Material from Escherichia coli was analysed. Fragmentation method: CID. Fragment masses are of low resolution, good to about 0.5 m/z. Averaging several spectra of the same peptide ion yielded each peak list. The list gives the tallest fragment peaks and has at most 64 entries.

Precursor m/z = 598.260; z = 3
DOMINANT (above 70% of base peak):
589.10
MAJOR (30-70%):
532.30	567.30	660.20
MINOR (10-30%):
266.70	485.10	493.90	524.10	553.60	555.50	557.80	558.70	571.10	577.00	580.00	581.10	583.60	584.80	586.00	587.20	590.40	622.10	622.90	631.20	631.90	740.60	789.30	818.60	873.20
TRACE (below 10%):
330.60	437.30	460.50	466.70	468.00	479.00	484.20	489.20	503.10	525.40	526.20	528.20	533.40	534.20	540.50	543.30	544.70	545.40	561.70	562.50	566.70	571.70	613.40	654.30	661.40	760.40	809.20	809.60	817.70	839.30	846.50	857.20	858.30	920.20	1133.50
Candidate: TGDEM[+15.9949]HSVMEAGPM[+15.9949]LR (0.80); TGDEMHSVM[+15.9949]EAGPM[+15.9949]LR (0.15)
Protein's organism: Escherichia coli
Peak identities for the leading candidate: y4 2+ (266.70) | y6 2+ (330.60) | b8 2+ (437.30) | y8 2+ (460.50) | b9 2+ (503.10) | y4 (532.30) | y4 13C (533.40) | y10-H2O 2+ (544.70) | y10 2+ (553.60) | b10 2+ (567.30) | y5-H2O (571.10) | y5 (589.10) | y11 2+ or b12-H2O 2+ (622.10) | b12 2+ (631.20) | y6 (660.20) | y13 2+ (760.40) | y7 (789.30) | y14 2+ (817.70) | y15 2+ (846.50) | b8 (873.20) | y8 (920.20)